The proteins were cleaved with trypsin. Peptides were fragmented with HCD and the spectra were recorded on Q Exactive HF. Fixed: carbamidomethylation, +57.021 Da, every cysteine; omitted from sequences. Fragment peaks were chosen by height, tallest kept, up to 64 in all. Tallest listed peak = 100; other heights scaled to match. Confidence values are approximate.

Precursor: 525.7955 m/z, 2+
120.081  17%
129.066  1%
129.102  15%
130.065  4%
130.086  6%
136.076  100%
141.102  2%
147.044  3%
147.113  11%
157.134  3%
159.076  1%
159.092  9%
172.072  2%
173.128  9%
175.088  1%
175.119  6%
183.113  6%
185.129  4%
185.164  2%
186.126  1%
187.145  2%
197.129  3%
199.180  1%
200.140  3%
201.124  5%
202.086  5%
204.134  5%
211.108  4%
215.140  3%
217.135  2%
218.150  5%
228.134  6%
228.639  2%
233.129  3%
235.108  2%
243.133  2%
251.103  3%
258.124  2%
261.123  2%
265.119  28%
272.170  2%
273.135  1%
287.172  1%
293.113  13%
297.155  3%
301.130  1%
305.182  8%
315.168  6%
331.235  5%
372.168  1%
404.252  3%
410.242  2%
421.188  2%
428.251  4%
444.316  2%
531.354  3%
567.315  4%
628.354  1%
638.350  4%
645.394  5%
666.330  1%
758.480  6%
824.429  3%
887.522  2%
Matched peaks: 129.10 y1-H2O+; 130.09 y1-NH3+; 136.08 imm. Y; 147.11 y1+; 157.13 int LA-CO; 185.13 int LA; 200.14 y2-H2O+; 201.12 y2-NH3+; 215.14 int EI-CO; 218.15 y2+; 228.13 int IN; 243.13 int EI; 265.12 a2+; 293.11 b2+; 297.16 int INS-H2O; 315.17 int INS; 331.24 y3+; 428.25 int INSL; 444.32 y4+; 531.35 y5+; 645.39 y6+; 758.48 y7+; 887.52 y8+
Rank 1: YEINSLLAK
ID confidence: 99%
Alternative assignments: -
PTMs: none | Theoretical neutral mass: 1049.5757 Da | Explained intensity: 64% | Order taken from the database: none